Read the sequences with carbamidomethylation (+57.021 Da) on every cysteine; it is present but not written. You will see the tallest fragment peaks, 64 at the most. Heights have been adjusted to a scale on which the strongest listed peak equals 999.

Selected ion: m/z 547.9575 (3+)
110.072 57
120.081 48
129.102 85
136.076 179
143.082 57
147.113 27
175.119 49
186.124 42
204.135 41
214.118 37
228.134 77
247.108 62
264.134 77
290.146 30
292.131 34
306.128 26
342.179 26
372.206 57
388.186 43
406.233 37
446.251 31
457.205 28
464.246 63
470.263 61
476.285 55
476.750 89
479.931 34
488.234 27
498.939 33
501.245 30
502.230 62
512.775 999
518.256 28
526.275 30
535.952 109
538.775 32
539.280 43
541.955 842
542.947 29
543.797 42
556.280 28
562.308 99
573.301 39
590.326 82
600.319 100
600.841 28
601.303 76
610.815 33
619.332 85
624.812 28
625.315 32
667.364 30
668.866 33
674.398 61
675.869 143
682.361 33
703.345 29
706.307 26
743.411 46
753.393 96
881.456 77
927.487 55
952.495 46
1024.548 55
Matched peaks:
175.12: y1
290.15: y2
518.26: y4
743.41: y6
372.21: y6 2+
927.49: y8
464.25: y8 2+
1024.55: y9
512.78: y9 2+
562.31: y10 2+
619.33: y11 2+
675.87: y12 2+
292.13: b2
610.82: y11-NH3 2+
667.36: y12-NH3 2+
388.19: b3-NH3
501.25: b4-H2O
502.23: b4-NH3
600.32: b5-H2O
601.30: b5-NH3
881.46: b8-H2O
264.13: a2
541.96: p-H2O 3+
186.12: internal NV-CO
214.12: internal NV
228.13: internal LN
136.08: Imm-Y
Top hit: QYLNVPPSPKVEDR (confidence 99%)
Mods: none | Calculated monoisotopic mass: 1640.8522 Da | Explained intensity: 67% | Order taken from the database: Q1-Y2, P7-S8, P9-K10, V11-E12

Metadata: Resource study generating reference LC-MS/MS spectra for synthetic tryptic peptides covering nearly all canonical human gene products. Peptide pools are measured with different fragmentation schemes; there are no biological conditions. Sample details: run type: standard. Dissociation method: HCD. The sample consists of synthetic peptides.